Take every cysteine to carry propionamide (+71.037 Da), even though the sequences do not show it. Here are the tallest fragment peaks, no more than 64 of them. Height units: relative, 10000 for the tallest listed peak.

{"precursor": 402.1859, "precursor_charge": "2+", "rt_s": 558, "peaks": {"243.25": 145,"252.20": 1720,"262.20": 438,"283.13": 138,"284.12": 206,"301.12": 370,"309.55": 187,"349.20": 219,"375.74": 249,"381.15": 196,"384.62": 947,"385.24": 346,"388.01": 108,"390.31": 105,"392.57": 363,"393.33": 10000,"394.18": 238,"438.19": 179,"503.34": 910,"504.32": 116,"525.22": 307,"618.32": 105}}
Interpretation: QGDPGSSR
ID confidence: 99%
Not ruled out: none found
Theoretical neutral mass: 802.3569 Da; Intensity explained: 81%; Bond coverage: 3 of 7; Protein: Protein translocase subunit SecA 1 (secA1, Q18CN0); Measured neutral mass: 802.357 Da
Interpreted peaks: 252.20 = y5^2 | 262.20 = y2 | 284.12 = b3-NH3 | 301.12 = b3 | 349.20 = y3 | 393.33 = precursor-H2O^2 | 503.34 = y5 | 504.32 = y5 iso1 | 525.22 = b6-NH3

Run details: Taxonomy: Clostridioides difficile 630. The study establishes 15N metabolic labeling for relative protein quantification in Clostridioides difficile 630Δerm. Cytosolic proteomes of cells grown in complex medium (BHI) and two minimal media (CDMM, CDCM), harvested in late exponential and early stationary phase in biological triplicates, were spiked with a 15N-labelled heavy standard and compared with label-free quantification (NSAF, LFQ). Experimental condition: strain: 630Δerm; material: cells; extract: cytosolic protein fraction; medium: brain heart infusion (BHI) complex medium; time: late exponential phase; internal standard: 15N-labelled cells grown on 15N-CDCM. Protein cleavage by trypsin. Fragment spectra were generated by CID and measured on LTQ Orbitrap Velos. Fragment masses are of low resolution, good to about 0.5 m/z.